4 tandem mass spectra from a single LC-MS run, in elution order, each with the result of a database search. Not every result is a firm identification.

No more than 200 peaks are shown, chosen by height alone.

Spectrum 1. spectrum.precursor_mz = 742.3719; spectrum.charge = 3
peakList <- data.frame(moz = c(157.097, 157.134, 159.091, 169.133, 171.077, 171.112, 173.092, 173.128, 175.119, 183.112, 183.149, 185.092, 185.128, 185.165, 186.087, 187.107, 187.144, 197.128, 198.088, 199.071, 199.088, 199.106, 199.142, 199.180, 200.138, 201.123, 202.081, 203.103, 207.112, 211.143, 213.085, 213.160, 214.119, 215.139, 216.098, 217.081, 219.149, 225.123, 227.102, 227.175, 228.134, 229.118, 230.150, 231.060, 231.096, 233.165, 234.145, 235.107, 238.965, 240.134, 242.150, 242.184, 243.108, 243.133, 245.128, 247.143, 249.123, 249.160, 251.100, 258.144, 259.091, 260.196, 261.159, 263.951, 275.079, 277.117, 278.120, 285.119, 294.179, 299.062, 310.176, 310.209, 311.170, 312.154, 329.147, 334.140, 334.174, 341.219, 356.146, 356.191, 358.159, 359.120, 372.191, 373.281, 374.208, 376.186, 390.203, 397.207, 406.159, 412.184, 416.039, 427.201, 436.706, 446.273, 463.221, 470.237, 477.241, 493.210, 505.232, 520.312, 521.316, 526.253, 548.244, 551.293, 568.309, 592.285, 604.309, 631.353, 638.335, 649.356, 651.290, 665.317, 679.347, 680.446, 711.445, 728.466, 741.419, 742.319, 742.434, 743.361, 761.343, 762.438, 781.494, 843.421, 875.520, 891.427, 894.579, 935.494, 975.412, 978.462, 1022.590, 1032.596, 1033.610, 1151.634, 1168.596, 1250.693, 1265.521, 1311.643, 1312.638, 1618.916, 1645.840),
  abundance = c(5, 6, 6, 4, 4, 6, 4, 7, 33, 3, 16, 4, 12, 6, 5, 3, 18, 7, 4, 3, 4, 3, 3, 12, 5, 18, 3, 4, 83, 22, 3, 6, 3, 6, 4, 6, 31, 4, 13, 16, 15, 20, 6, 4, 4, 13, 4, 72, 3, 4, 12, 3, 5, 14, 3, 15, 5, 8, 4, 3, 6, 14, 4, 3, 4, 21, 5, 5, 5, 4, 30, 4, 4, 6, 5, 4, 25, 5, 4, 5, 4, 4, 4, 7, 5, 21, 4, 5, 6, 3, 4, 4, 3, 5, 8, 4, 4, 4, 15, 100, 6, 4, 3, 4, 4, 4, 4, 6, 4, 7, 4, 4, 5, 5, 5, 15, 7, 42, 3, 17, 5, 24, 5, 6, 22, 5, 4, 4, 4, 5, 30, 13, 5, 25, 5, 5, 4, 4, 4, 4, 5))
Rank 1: VFEEVQDDFC(cam)NIQNILLK as its M+1 isotope
Est. probability: 85%
Lower-ranked matches: another sequence or form, probability 15%
Explained peaks:
a2: 219.149
b3: 376.186
y3 2+: 187.144
y6: 728.466
b2: 247.143
b4: 505.232
y2: 260.196
y3: 373.281
y6-NH3: 711.445
y2-H2O: 242.184

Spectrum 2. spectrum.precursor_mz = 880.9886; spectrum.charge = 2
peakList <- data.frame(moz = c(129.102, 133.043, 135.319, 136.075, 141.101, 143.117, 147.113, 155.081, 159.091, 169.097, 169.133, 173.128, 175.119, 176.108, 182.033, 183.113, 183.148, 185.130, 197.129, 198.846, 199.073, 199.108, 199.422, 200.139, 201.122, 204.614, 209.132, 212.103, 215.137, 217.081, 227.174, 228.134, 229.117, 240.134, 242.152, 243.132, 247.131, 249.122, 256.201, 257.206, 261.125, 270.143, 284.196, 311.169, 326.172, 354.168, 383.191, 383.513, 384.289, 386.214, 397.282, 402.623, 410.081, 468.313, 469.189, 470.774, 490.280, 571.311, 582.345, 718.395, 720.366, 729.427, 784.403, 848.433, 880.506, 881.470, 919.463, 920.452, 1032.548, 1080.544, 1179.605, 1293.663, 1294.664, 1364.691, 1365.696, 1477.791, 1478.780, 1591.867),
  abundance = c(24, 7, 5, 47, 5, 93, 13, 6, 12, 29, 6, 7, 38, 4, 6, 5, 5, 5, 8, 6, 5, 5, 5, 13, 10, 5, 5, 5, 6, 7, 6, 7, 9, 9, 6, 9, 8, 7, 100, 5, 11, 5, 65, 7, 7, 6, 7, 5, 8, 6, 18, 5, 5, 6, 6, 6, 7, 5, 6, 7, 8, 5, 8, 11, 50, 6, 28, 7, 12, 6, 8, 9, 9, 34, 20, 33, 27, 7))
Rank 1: (cam)-ILLANFLAQTEALMR
Est. probability: 70%
Lower-ranked matches: another sequence or form, probability 30%
Explained peaks:
a2: 256.201
a1: 143.117
b2: 284.196
y1: 175.119
y12: 1364.691
y13: 1477.791
y8: 919.463
y12 isotope: 1365.696
b3: 397.282
y9: 1032.548
y7: 848.433
y11 isotope: 1294.664
y11: 1293.663
y6: 720.366
y10: 1179.605
y4: 490.280
internal LL: 227.174
b4: 468.313
b6: 729.427
a2 isotope: 257.206
internal LA: 185.130

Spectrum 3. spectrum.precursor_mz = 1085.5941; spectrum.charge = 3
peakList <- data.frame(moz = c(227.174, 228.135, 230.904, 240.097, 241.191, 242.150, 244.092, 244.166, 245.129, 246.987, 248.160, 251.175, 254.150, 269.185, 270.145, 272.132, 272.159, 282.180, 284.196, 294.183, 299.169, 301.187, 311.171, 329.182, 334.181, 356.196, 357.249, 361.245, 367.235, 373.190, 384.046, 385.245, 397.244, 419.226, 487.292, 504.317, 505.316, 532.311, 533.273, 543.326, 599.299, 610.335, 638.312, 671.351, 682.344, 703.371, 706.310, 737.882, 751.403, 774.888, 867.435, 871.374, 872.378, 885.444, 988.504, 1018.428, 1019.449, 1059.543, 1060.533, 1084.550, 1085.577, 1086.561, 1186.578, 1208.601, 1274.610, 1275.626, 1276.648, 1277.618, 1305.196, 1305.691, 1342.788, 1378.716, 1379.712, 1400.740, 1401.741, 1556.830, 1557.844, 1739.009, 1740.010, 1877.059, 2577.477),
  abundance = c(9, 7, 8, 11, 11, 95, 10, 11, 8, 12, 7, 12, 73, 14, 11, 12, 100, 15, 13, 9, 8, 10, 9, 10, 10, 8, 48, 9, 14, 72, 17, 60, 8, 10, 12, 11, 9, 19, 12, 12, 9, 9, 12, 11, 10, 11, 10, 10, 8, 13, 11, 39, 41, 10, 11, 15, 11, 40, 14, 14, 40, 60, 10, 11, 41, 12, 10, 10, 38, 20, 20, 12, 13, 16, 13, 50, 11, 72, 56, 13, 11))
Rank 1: ITGLLFPTSDFWHPVVTPALVC(cam)LSQLLTK as its M+1 isotope
Est. probability: 90%
Lower-ranked matches: none found
Explained peaks:
b3: 272.159
b3-H2O: 254.150
internal LVC(cam): 373.190
y16: 1739.009
b4: 385.245
y16 isotope: 1740.010
a4: 357.249
y23 2+: 1305.196
y23 2+ isotope: 1305.691
y12: 1342.788
internal PAL: 282.180
b4-H2O: 367.235
b12 isotope: 1379.712
internal GLL: 284.196
b12: 1378.716
a3: 244.166
internal TPA: 270.145
internal LSQ: 329.182
internal LSQ-H2O: 311.171
y3: 361.245
internal PVVT: 397.244
y2: 248.160

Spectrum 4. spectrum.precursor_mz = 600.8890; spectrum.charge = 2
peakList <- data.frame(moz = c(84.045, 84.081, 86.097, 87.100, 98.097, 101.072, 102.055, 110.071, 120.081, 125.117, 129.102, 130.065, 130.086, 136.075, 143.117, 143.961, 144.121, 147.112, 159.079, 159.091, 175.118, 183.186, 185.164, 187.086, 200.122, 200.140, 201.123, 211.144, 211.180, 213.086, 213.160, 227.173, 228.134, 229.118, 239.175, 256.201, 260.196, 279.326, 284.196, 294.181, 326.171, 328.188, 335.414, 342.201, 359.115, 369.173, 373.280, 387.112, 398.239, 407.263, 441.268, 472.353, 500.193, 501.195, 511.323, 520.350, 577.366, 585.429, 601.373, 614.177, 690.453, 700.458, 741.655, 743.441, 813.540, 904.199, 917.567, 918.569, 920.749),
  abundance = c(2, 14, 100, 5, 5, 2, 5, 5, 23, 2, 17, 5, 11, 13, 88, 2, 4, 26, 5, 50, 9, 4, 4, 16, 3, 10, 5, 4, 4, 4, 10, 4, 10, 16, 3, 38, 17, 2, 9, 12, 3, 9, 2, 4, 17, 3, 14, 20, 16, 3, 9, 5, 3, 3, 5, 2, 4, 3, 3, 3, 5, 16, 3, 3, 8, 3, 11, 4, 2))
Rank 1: (cam)-LLNILGLIFK
Est. probability: 75%
Lower-ranked matches: another sequence or form, probability 25%
Explained peaks:
imm L/I: 86.097
a1: 143.117
a2: 256.201
y1: 147.112
imm F: 120.081
y1-H2O: 129.102
b3: 398.239
imm K-NH3: 84.081
y2: 294.181
y1-NH3: 130.086
internal LN-CO: 200.140
internal LN: 228.134
b2: 284.196
imm L/I isotope: 87.100
b4: 511.323
y6: 690.453
internal IL: 227.173
y5: 577.366
a1 isotope: 144.121
y3: 407.263
y4: 520.350

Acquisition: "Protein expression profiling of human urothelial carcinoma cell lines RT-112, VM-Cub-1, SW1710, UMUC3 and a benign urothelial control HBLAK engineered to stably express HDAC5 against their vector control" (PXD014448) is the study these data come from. Sample organism: Homo sapiens. Cells lysed in urea/thiourea/CHAPS buffer, proteins stacked in acrylamide gel, in-gel trypsin digestion; label-free LC-MS on Ultimate 3000 RSLC with 2 h gradient and Q Exactive Plus, data-dependent top10; MaxQuant LFQ. Experimental condition: strain: UM-UC-3; material: cultured cells; genotype: HDAC5 overexpression (lentiviral); health: urothelial carcinoma; medium: DMEM GlutaMAX with 10% fetal calf serum. Proteolysis was carried out with trypsin. Frag. method: HCD.